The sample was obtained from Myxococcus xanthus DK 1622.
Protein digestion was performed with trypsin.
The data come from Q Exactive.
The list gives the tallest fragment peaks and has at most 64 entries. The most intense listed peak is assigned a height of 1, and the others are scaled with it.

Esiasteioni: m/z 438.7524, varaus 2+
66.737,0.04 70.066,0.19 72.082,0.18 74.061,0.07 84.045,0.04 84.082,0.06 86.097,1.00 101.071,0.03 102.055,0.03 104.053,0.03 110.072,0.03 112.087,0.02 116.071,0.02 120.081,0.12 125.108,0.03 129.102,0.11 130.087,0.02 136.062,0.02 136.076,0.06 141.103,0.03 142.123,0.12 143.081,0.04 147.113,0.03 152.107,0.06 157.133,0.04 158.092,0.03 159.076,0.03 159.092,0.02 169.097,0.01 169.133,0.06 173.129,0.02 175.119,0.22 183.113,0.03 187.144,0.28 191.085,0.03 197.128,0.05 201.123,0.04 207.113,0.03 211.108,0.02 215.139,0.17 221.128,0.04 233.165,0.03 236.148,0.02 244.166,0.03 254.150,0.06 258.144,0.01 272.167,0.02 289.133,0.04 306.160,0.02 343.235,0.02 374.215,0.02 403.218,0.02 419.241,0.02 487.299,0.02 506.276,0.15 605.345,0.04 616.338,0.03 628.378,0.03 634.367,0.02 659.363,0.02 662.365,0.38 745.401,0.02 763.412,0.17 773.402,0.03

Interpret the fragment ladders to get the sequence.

For the precursor at m/z 438.7524 in charge state 2+, the neutral mass is 875.490 Da.

y ions: C-terminus first, starting mass water plus a proton (19.018):
y1 175.119: +156.101 = R
y2 306.160: +131.041 = M
y3 419.241: +113.081 = L/I
y4 506.276: +87.035 = S
y5 605.345: +99.069 = V
y6 662.365: +57.020 = G
y7 763.412: +101.047 = T
What is left from the last y ion to MH+: 113.09 = L/I

With a calculated mass of 875.490 Da, LTGVSLMR is the matched peptide. The mass differences alone cannot distinguish L from I.

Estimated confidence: firm
Matched peaks: 175.119 is y1 | 306.160 is y2 | 419.241 is y3 | 506.276 is y4 | 605.345 is y5 | 662.365 is y6 | 763.412 is y7 | 215.139 is b2 | 158.092 is y1-NH3 | 289.133 is y2-NH3 | 745.401 is y7-H2O | 197.128 is b2-H2O | 254.150 is b3-H2O | 187.144 is a2 | 244.166 is a3 | 159.076 is int. TG | 173.129 is int. SL-CO | 183.113 is int. SL-H2O | 201.123 is int. SL | 258.144 is int. TGV | 72.082 is Imm-V | 74.061 is Imm-T | 86.097 is Imm-L/I | 104.053 is Imm-M | 112.087 is Imm-R-NH3